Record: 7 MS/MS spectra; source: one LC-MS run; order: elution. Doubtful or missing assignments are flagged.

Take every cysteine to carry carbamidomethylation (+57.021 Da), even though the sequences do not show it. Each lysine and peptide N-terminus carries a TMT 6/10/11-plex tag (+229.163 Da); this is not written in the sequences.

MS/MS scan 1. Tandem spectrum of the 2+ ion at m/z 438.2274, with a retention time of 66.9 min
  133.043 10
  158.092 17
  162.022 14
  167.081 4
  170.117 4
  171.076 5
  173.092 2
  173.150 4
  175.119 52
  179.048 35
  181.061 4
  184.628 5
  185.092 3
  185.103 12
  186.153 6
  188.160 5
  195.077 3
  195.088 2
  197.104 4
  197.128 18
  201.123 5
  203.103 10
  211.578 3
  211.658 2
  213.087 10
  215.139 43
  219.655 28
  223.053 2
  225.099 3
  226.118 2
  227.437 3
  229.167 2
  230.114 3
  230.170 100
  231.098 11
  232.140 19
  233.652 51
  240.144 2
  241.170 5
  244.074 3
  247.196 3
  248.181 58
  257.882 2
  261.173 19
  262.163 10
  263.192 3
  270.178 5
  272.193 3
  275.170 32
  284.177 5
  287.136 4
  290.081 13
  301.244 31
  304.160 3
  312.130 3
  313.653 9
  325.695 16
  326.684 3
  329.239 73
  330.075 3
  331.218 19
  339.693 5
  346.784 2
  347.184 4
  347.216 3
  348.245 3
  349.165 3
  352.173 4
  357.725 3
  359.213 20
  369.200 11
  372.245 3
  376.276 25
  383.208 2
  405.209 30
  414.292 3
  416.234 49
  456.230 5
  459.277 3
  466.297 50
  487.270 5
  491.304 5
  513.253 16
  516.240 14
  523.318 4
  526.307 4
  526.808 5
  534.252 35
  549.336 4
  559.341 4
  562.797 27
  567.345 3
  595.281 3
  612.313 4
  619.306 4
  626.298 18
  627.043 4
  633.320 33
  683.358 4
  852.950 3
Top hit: unknown

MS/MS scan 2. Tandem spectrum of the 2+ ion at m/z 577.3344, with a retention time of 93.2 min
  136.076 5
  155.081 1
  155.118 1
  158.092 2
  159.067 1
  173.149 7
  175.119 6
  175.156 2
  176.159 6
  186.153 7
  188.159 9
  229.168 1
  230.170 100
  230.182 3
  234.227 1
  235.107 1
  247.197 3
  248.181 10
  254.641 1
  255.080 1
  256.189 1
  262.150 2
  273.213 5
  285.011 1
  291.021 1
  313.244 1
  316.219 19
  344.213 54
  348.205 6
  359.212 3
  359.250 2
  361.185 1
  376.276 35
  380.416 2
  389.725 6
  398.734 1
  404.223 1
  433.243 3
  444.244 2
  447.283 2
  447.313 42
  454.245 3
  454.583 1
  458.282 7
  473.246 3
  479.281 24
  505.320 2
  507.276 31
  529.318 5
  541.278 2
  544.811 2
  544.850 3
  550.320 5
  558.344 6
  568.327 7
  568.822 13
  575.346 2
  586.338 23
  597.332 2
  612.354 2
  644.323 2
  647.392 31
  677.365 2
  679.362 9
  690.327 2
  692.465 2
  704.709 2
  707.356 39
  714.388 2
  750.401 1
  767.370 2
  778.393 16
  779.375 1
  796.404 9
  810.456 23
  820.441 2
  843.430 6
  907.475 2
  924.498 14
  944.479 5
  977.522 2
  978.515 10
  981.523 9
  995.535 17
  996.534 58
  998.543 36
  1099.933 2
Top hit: no reliable match

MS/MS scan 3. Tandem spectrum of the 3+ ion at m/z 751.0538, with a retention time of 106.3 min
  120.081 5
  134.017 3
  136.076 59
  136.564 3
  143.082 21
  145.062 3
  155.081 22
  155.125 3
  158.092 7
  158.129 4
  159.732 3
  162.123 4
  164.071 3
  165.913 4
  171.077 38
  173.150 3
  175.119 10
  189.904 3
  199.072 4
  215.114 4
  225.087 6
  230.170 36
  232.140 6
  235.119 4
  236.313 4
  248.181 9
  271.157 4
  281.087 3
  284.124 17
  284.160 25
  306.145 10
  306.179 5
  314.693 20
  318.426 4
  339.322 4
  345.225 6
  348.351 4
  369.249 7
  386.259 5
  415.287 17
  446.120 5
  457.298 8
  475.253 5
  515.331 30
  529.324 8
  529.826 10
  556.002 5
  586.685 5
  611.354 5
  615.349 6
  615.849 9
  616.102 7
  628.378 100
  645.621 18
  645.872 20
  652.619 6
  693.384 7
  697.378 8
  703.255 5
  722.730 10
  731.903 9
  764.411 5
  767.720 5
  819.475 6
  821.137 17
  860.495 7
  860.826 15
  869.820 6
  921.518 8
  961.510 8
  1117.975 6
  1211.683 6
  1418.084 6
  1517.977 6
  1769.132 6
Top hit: no reliable match

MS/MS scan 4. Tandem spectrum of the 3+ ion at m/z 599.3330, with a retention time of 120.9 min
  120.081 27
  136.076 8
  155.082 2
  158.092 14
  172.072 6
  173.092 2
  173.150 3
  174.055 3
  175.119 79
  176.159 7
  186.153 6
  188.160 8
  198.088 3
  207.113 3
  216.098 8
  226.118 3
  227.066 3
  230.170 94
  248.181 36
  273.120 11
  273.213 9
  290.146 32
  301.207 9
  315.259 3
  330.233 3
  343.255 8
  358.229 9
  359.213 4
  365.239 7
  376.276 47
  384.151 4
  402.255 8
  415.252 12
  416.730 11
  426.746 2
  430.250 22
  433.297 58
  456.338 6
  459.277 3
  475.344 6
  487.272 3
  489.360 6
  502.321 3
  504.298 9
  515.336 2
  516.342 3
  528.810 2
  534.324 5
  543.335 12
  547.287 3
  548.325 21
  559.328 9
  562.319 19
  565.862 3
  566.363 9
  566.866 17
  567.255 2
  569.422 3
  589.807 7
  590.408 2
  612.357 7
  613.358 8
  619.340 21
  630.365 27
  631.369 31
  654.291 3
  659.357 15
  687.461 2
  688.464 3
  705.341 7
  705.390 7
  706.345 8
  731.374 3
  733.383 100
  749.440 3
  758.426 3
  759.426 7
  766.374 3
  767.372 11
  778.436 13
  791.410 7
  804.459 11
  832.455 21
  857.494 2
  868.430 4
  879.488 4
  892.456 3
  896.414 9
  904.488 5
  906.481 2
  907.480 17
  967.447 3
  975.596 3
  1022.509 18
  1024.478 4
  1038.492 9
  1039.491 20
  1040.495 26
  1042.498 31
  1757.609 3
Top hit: none found

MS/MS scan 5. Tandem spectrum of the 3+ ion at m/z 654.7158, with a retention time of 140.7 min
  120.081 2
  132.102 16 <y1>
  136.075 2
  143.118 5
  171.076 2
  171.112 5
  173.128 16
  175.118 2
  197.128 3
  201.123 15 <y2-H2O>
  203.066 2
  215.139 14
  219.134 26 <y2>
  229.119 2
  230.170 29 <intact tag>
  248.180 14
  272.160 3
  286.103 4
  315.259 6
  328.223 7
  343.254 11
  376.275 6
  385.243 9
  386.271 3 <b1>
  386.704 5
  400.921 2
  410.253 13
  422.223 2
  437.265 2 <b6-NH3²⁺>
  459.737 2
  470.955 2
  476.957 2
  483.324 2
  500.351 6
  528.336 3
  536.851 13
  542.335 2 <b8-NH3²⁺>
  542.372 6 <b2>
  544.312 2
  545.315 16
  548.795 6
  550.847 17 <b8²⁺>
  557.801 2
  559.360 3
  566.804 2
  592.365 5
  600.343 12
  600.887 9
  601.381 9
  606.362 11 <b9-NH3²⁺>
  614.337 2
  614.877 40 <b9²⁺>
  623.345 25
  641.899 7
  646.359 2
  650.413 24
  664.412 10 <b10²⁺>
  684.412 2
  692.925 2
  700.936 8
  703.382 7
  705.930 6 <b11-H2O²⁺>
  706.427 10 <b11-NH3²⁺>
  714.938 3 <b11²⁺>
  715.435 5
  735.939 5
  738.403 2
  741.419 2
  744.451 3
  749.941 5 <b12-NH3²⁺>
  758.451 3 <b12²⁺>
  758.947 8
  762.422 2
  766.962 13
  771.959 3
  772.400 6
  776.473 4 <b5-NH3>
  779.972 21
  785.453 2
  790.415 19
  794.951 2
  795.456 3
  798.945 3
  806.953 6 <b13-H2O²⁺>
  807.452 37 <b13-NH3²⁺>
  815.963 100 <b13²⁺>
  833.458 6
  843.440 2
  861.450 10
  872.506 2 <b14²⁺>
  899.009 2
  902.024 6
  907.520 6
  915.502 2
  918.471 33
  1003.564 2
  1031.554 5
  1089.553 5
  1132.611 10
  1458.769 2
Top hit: RRPPGPPLQVTSDLSL
Assignment confidence: secure, 98%

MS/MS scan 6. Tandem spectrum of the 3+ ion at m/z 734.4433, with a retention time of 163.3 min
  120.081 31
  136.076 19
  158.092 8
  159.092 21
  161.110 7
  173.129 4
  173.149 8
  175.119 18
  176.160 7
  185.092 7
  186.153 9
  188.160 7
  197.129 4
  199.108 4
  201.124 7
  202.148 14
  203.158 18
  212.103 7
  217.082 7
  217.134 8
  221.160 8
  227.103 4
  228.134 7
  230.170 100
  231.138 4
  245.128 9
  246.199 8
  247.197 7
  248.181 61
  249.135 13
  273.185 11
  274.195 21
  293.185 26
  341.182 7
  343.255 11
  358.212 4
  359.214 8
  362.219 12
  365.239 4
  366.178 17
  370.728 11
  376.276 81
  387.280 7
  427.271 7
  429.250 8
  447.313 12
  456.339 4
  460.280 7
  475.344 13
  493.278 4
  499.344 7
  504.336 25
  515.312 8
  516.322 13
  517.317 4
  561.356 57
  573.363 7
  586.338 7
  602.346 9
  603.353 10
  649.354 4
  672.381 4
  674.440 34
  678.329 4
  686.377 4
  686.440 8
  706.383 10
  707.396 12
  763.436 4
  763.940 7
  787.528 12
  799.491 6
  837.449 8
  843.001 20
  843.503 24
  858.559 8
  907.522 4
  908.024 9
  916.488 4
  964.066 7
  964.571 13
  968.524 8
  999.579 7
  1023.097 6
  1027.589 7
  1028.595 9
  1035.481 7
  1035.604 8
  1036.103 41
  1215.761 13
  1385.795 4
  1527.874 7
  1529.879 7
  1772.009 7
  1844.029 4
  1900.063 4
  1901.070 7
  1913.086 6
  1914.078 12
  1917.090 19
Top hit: unidentified

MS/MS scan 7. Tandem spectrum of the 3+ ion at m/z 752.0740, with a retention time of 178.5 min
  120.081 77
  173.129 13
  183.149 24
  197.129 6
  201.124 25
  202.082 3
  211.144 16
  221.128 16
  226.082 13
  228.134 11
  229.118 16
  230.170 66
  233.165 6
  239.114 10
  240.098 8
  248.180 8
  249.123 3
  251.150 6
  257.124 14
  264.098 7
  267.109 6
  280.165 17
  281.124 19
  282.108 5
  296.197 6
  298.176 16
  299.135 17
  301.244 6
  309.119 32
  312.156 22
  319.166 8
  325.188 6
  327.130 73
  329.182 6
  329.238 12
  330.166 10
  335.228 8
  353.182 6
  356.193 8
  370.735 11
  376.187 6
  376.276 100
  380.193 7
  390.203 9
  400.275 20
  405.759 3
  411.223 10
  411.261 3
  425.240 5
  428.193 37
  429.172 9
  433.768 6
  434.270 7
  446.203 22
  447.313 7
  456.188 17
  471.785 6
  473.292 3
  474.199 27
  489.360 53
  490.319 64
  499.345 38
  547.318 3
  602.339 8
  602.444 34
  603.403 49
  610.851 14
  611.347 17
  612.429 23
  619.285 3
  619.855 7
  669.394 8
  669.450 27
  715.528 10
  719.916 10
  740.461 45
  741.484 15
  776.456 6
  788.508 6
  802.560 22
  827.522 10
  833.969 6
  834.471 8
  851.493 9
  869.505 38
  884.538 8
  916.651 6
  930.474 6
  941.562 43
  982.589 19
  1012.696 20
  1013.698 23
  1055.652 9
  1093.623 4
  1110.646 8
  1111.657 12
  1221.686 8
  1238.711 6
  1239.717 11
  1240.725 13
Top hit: no peptide assigned
Seems to contain ions of: VAVLGASGGIGQPLSLLLK (3+, m/z 751.14): y1 376.276, b2 400.275, y2 489.360, b3 499.345, y3 602.444, b4 612.429, b5 669.450, y4 715.528, y5 802.560, b7 827.522, b8 884.538, b9 941.562, y7 1012.696

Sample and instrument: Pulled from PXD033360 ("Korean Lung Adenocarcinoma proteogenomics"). Organism: Homo sapiens. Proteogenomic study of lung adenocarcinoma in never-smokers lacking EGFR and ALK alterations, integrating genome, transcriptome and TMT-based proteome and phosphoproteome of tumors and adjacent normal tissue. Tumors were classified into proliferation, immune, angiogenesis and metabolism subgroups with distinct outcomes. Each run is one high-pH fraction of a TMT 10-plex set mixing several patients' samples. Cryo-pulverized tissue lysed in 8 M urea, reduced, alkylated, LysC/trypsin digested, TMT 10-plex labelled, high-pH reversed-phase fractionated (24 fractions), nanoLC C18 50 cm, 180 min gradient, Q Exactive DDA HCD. Recorded for this sample: material: lung tissue; clinical group: never-smoker lung adenocarcinoma without EGFR or ALK alteration; extract: tryptic peptides, high-pH reversed-phase fraction, global proteome; fraction: 19. Proteins were subjected to digestion with trypsin. The mass spectrometer used was Q Exactive, with HCD as the fragmentation method.